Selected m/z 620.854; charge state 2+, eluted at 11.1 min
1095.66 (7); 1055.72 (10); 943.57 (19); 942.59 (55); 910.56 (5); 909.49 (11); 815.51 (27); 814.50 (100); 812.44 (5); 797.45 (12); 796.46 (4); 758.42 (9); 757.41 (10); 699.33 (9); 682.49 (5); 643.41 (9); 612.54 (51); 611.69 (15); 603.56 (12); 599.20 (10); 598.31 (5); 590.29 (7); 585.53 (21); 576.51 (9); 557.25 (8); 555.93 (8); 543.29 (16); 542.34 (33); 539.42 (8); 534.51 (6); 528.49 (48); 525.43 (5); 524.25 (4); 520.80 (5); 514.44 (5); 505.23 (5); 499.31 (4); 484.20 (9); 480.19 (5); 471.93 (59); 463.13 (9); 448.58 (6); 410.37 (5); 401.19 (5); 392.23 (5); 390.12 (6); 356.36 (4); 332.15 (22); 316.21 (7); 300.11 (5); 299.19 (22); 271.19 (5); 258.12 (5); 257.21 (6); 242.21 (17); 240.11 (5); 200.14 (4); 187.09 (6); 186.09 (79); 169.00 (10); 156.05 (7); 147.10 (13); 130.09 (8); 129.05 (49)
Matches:
  ANIKGNTPLGQK (very high)
PTMs: none | Theoretical neutral mass: 1239.6935 Da | Intensity explained: 71% | Bonds covered: 9 of 11 | Organism: Ruminiclostridium cellulolyticum | Neutral mass: 1239.693 Da | Order not fixed by the main ion series: P8-L9, G10-Q11
Assignments: {"y1 +K": 147.10, "y3 +GQ": 332.15, "y5 +PL": 542.34, "y6 +T": 643.41, "y7 +N": 757.41, "y8 +G": 814.50, "y9 +K": 942.59, "y9++": 471.93, "y10 +I": 1055.72, "y10++": 528.49, "y11++ +N": 585.53, "b2 +AN": 186.09, "b3 +I": 299.19, "b5 +KG": 484.20, "b6 +N": 598.31, "b7 +T": 699.33, "b9 +PL": 909.49, "y1-H2O": 129.05, "y2-H2O": 257.21, "y5-H2O": 524.25, "y8-NH3": 797.45, "y11-H2O++": 576.51, "b2-NH3": 169.00, "b4-NH3": 410.37, "b7-NH3": 682.49, "a3": 271.19, "parent-H2O++": 611.69, "y8 iso1": 815.51, "b9 iso1": 910.56, "y9 iso1": 943.57}

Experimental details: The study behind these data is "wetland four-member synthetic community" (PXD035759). Conditions of this sample: organism: Ruminiclostridium cellulolyticum + Desulfovibrio vulgaris + Methanospirillum hungatei + Methanosaeta concilii; strain: H10 + Hildenborough + JF-1 + GP6; material: cells (quad-culture cell pellet); medium: modified VM medium with 10 g/L cellulose. The proteins underwent trypsin digestion. Acquisition details: instrument LTQ Orbitrap Elite, fragmentation HCD. MS2 resolution: low (0.5 m/z tolerance).